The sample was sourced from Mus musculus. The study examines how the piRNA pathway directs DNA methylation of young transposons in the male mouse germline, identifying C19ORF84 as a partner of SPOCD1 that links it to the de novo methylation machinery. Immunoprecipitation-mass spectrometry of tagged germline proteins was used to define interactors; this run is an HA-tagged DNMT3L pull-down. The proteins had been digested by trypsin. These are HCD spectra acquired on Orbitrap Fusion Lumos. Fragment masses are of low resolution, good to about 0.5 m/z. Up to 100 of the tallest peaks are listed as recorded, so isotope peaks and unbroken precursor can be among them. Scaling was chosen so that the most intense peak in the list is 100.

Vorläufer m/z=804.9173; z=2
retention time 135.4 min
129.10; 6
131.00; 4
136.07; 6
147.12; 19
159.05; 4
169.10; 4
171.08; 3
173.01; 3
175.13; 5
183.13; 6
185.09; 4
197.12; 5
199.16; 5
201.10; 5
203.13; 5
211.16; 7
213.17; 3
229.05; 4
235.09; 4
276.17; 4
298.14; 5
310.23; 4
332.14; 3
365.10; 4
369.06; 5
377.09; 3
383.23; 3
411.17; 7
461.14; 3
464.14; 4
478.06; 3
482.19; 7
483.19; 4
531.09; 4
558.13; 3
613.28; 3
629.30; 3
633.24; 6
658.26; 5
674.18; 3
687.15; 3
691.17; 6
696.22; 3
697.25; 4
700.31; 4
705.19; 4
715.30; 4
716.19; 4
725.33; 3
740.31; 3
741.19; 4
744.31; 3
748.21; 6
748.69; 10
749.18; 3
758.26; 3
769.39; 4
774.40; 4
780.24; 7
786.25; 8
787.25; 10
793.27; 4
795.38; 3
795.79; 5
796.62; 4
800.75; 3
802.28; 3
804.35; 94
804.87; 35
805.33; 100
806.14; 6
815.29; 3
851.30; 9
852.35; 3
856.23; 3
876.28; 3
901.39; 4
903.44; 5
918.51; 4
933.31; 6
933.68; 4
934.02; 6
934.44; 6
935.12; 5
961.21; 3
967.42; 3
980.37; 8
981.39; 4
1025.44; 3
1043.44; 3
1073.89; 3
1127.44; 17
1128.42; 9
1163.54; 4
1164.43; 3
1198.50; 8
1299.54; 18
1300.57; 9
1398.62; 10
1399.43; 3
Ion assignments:
y1+ +R 175.13
y2+ +T 276.17
y5+ +DLE 633.24
y6+ +F 780.24
y7+ +A 851.30
y8+ +E 980.37
y9+ +F 1127.44
y10+ +A 1198.50
y11+ +T 1299.54
y12+ +V 1398.62
y13++ +P 748.21
b2+ +LP 211.16
b3+ +V 310.23
b4+ +T 411.17
b5+ +A 482.19
b6+ +F 629.30
b7+ +E 758.26
b5-H2O+ 464.14
b7-H2O+ 740.31
a2+ 183.13
a4+ 383.23
p-H2O++ 795.79
y7+ isotope 852.35
y8+ isotope 981.39
y9+ isotope 1128.42
y11+ isotope 1300.57
y12+ isotope 1399.43
Assignment: LPVTAFEAFDLETR
Confidence: 99%
Mods: none
Error: +0.3 ppm
Intensity explained: 25%
Bond coverage: 11 of 13
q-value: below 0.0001
From protein: Kelch domain-containing protein 8B (Klhdc8b, Q9D2D9)
Taxon: Mus musculus
Precursor neutral mass: 1607.820 Da
Residues the ladder does not order: D10-E12